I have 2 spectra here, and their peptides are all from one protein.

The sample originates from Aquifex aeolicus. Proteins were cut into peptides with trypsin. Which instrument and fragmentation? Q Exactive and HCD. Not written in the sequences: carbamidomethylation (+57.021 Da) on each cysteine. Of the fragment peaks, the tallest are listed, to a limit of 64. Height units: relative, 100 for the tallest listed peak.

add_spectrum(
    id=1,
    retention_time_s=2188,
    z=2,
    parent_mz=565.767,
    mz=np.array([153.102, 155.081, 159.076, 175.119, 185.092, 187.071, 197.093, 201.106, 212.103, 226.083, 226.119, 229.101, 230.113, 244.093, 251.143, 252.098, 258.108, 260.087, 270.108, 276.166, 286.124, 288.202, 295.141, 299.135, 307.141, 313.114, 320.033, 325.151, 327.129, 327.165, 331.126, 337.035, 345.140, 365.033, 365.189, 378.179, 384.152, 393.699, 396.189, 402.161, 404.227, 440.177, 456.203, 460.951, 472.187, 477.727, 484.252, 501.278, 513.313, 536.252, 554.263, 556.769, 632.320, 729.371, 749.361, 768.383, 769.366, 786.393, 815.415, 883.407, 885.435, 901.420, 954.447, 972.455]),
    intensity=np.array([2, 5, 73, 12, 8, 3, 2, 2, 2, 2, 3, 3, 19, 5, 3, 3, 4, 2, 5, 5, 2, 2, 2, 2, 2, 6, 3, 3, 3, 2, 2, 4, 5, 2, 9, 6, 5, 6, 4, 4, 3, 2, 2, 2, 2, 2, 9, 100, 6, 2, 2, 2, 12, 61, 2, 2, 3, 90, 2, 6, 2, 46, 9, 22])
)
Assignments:
ion	m/z
GP internal	155.081
b2+	159.076
y1+	175.119
AD internal	187.071
PM-CO internal	201.106
b3-H2O+	212.103
PQ internal	226.119
PM internal	229.101
b3+	230.113
ADG internal	244.093
AAD internal	258.108
DGP internal	270.108
y2+	276.166
GPM internal	286.124
b4-H2O+	327.129
PQT internal	327.165
b4+	345.140
y6++	365.189
b5-H2O+	384.152
y7++	393.699
b5+	402.161
y3+	404.227
y9-H2O++	477.727
y4-NH3+	484.252
y4+	501.278
y5+	632.320
y6+	729.371
y7-H2O+	768.383
y7-NH3+	769.366
y7+	786.393
y8-H2O+	883.407
y8+	901.420
y9-H2O+	954.447
y9+	972.455
Likeliest peptide: SAADGPMPQTR (prob. 0.99)

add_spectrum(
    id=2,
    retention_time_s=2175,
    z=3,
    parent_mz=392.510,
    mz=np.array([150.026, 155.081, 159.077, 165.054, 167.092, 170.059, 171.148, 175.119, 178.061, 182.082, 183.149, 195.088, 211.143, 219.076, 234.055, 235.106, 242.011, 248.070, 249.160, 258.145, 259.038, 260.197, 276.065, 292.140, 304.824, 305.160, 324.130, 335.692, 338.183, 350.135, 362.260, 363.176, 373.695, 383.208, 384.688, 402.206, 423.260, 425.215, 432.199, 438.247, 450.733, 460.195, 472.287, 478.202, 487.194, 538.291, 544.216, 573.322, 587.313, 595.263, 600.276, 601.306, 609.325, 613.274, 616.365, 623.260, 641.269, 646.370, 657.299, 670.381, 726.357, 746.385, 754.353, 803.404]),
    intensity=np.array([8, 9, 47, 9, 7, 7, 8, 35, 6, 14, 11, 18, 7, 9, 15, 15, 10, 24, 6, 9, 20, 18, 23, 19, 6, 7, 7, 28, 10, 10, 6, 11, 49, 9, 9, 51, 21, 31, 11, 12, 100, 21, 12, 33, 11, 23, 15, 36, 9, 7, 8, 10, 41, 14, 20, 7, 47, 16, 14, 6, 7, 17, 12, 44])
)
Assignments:
ion	m/z
a2+	248.070
y2+	260.197
b2+	276.065
PGH internal	292.140
HAD internal	324.130
ADY internal	350.135
PGHA internal	363.176
y6++	373.695
y7++	402.206
y3+	423.260
y8++	450.733
PGHAD internal	478.202
HADY internal	487.194
y4+	538.291
y5+	609.325
PGHADY internal	641.269
y6+	746.385
y7+	803.404
Likeliest peptide: DCPGHADYIK (prob. 0.99)

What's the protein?
Elongation factor Tu (tufA, O66429).

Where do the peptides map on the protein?
DCPGHADYIK (85-94), SAADGPMPQTR (111-121).

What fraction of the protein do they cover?
21 of 405 residues (5%).